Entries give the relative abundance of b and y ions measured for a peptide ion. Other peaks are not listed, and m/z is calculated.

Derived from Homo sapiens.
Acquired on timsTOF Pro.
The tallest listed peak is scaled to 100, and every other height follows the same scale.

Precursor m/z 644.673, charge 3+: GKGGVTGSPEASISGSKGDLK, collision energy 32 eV
260.197 <66> [y2]
371.198 <77> [b9^2+]
396.217 <61> [y8^2+]
399.235 <42> [b5]
432.245 <35> [y4]
452.759 <11> [y9^2+]
471.238 <52> [b11^2+]
496.275 <40> [y10^2+]
500.283 <42> [b6]
514.754 <74> [b12^2+]
531.793 <23> [y11^2+]
557.304 <46> [b7]
560.340 <9> [y5]
571.296 <42> [b13^2+]
614.812 <51> [b14^2+]
643.323 <8> [b15^2+]
644.336 <56> [b8]
644.841 <38> [y13^2+]
647.372 <44> [y6]
688.357 <28> [y14^2+]
704.394 <32> [y7]
716.868 <48> [y15^2+]
741.389 <28> [b9]
750.886 <53> [b17^2+]
767.391 <56> [y16^2+]
791.426 <98> [y8]
836.910 <100> [b19^2+]
845.436 <26> [y18^2+]
870.432 <36> [b10]
873.947 <21> [y19^2+]
904.510 <28> [y9]
941.469 <36> [b11]
991.542 <27> [y10]
1028.501 <29> [b12]
1062.579 <56> [y11]
1141.585 <9> [b13]
1191.622 <8> [y12]
1228.617 <29> [b14]
1288.674 <32> [y13]
1432.728 <20> [y15]

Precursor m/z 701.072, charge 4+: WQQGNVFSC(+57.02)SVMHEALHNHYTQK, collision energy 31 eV
275.171 <17> [y2]
315.145 <36> [b2]
376.219 <57> [y3]
443.204 <44> [b3]
464.225 <21> [y7^2+]
500.225 <32> [b4]
539.282 <14> [y4]
614.268 <29> [b5]
676.341 <20> [y5]
689.337 <7> [y11^2+]
713.337 <48> [b6]
754.857 <39> [y12^2+]
790.384 <24> [y6]
804.391 <32> [y13^2+]
847.907 <52> [y14^2+]
927.443 <24> [y7]
927.922 <17> [y15^2+]
971.438 <100> [y16^2+]
1006.449 <41> [b17^2+]
1040.527 <16> [y8]
1044.973 <62> [y17^2+]
1094.507 <44> [y18^2+]
1111.564 <27> [y9]
1240.607 <7> [y10]
1508.706 <29> [y12]

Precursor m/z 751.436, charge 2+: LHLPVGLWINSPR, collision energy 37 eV
251.150 <55> [b2]
272.172 <48> [y2]
359.204 <7> [y3]
364.234 <100> [b3]
473.247 <29> [y4]
560.355 <14> [b5]
586.331 <32> [y5]
617.377 <27> [b6]
730.461 <15> [b7]
772.410 <43> [y6]
885.494 <60> [y7]
916.540 <14> [b8]
942.516 <7> [y8]
1041.584 <43> [y9]
1138.637 <91> [y10]
1251.721 <42> [y11]

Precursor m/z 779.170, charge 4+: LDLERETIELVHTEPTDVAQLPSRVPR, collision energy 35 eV
371.240 <37> [y3]
471.245 <45> [b4]
550.285 <48> [b9^2+]
561.841 <100> [y10^2+]
606.827 <51> [b10^2+]
619.354 <21> [y11^2+]
627.346 <38> [b5]
656.361 <39> [b11^2+]
718.404 <84> [y13^2+]
724.891 <75> [b12^2+]
775.415 <50> [b13^2+]
782.926 <9> [y14^2+]
833.450 <19> [y15^2+]
839.936 <36> [b14^2+]
901.979 <33> [y16^2+]
951.513 <72> [y17^2+]
970.520 <20> [b8]
996.500 <23> [b17^2+]
1008.055 <42> [y18^2+]
1046.034 <51> [b18^2+]
1072.577 <41> [y19^2+]
1099.563 <10> [b9]
1122.674 <28> [y10]
1179.642 <24> [y21^2+]
1212.647 <9> [b10]
1237.701 <31> [y11]
1311.715 <54> [b11]

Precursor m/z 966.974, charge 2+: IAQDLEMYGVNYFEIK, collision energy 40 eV
260.197 <63> [y2]
313.187 <49> [b3]
389.239 <100> [y3]
428.214 <73> [b4]
536.308 <79> [y4]
541.298 <35> [b5]
670.341 <27> [b6]
699.371 <97> [y5]
801.381 <50> [b7]
813.414 <45> [y6]
912.483 <92> [y7]
964.444 <13> [b8]
969.504 <64> [y8]
1132.567 <24> [y9]
1263.608 <54> [y10]
1392.650 <26> [y11]
1397.641 <71> [b12]
1620.761 <12> [y13]

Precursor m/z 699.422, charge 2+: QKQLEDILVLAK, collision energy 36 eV
331.234 <13> [y3]
430.302 <64> [y4]
543.386 <41> [y5]
656.471 <33> [y6]
742.373 <27> [b6]
771.497 <36> [y7]
900.540 <100> [y8]
968.541 <13> [b8]
1013.624 <39> [y9]
1141.683 <97> [y10]

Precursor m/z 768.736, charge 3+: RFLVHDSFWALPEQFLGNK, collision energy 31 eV
417.261 <18> [b3]
428.227 <45> [b7^2+]
431.261 <5> [y4]
466.745 <44> [y8^2+]
501.761 <60> [b8^2+]
516.329 <14> [b4]
523.287 <35> [y9^2+]
594.801 <86> [b9^2+]
630.320 <100> [b10^2+]
651.846 <24> [y11^2+]
653.388 <42> [b5]
686.862 <42> [b11^2+]
706.388 <33> [y6]
768.415 <25> [b6]
768.896 <5> [y13^2+]
863.939 <21> [b14^2+]
932.484 <34> [y8]
937.473 <37> [b15^2+]
1002.516 <5> [b8]
1045.568 <31> [y9]
1074.549 <12> [y18^2+]
1079.547 <30> [b18^2+]
1116.605 <21> [y10]
1188.595 <14> [b9]
1302.684 <11> [y11]
1372.716 <12> [b11]

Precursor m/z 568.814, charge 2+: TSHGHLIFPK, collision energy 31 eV
244.166 <47> [y2]
326.146 <63> [b3]
383.167 <23> [b4]
391.234 <38> [y3]
504.318 <9> [y4]
520.226 <49> [b5]
617.402 <22> [y5]
633.310 <100> [b6]
746.394 <39> [b7]
754.461 <23> [y6]
811.482 <71> [y7]
893.463 <31> [b8]
948.541 <28> [y8]
990.516 <30> [b9]

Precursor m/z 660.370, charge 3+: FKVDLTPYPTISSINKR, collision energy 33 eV
276.171 <73> [b2]
303.214 <39> [y2]
375.239 <67> [b3]
401.229 <70> [b7^2+]
482.761 <27> [b8^2+]
490.266 <60> [b4]
508.298 <91> [y9^2+]
530.341 <22> [y4]
531.287 <73> [b9^2+]
589.830 <53> [y10^2+]
603.350 <22> [b5]
617.373 <21> [y5]
638.353 <10> [b11^2+]
638.356 <37> [y11^2+]
688.880 <71> [y12^2+]
704.398 <70> [b6]
704.405 <100> [y6]
801.451 <27> [b7]
802.936 <62> [y14^2+]
817.489 <67> [y7]
852.470 <29> [y15^2+]
918.537 <45> [y8]
964.514 <43> [b8]
1015.589 <61> [y9]
1162.614 <58> [b10]
1178.653 <46> [y10]
1275.698 <41> [b11]
1275.706 <46> [y11]

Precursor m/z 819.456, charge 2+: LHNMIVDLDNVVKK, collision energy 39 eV
251.150 <82> [b2]
275.208 <48> [y2]
365.193 <100> [b3]
374.276 <69> [y3]
496.234 <84> [b4]
587.388 <26> [y5]
609.318 <64> [b5]
702.414 <23> [y6]
708.386 <9> [b6]
815.499 <38> [y7]
823.413 <61> [b7]
930.525 <62> [y8]
936.497 <18> [b8]
1029.594 <56> [y9]
1051.524 <72> [b9]
1142.678 <20> [y10]
1264.635 <10> [b11]
1273.718 <20> [y11]
1363.704 <34> [b12]
1387.761 <25> [y12]
1491.799 <27> [b13]

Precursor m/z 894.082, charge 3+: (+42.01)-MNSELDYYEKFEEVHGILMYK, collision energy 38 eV
288.101 <21> [b2]
310.176 <65> [y2]
375.133 <46> [b3]
431.236 <32> [y7^2+]
441.217 <41> [y3]
480.770 <41> [y8^2+]
504.176 <52> [b4]
554.301 <34> [y4]
617.260 <18> [b5]
667.385 <20> [y5]
724.406 <39> [y6]
731.813 <75> [b11^2+]
732.287 <28> [b6]
747.395 <43> [y12^2+]
796.335 <93> [b12^2+]
860.856 <53> [b13^2+]
861.465 <81> [y7]
893.448 <38> [y14^2+]
974.979 <100> [y15^2+]
978.920 <51> [b15^2+]
1032.493 <59> [y16^2+]
1058.414 <50> [b8]
1063.972 <41> [b17^2+]
1089.035 <65> [y17^2+]
1089.576 <33> [y9]
1120.514 <21> [b18^2+]
1153.556 <47> [y18^2+]
1186.035 <37> [b19^2+]
1197.072 <43> [y19^2+]
1218.619 <40> [y10]
1254.094 <50> [y20^2+]
1267.566 <44> [b20^2+]
1365.687 <8> [y11]

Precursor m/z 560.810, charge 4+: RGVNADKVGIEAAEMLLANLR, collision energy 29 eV
402.246 <100> [y3]
473.283 <63> [y4]
570.312 <51> [b11^2+]
586.367 <52> [y5]
641.349 <11> [b13^2+]
699.451 <49> [y6]
705.870 <84> [b14^2+]
1010.574 <15> [b10]